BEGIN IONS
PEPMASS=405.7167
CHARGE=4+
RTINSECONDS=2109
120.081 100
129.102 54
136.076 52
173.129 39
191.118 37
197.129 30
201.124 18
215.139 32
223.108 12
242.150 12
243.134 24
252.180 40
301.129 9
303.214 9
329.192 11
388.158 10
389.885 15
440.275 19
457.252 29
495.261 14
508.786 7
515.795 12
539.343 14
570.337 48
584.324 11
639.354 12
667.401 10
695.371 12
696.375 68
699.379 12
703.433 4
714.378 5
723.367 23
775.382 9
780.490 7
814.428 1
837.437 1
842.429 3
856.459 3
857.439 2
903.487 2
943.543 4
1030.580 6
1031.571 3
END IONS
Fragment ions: 303.214: y2; 440.275: y3; 539.343: y4; 667.401: y5; 780.490: y6; 943.543: y7; 1030.580: y8; 515.795: y8++; 584.324: y9++; 389.885: y9+++; 723.367: b12++; 191.118: a2; 120.081: imm. F; 136.076: imm. Y
Best candidate: AFAYHSYLQVHKR
Posterior probability: 99%
Mods: none; Error: +0.5 ppm; Explained intensity: 38%; Bond coverage: 9 of 12; Neutral mass: 1618.838 Da; Order not fixed by the main ion series: A1-Y4

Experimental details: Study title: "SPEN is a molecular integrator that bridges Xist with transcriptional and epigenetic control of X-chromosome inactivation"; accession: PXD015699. This one is from Mus musculus. The study asks how the Xist-binding protein SPEN mediates gene silencing during X-chromosome loss of activity in mouse embryos and embryonic stem cells. Proteomics after GFP-trap pull-down from nuclear extracts was used to identify protein partners of SPEN's SPOC domain. Conditions of this sample: material: nuclear extract; extract: GFP-trap immunoprecipitate. The peptides come from proteins digested with trypsin. Fragmentation was carried out by HCD, with Q Exactive HF-X as the instrument.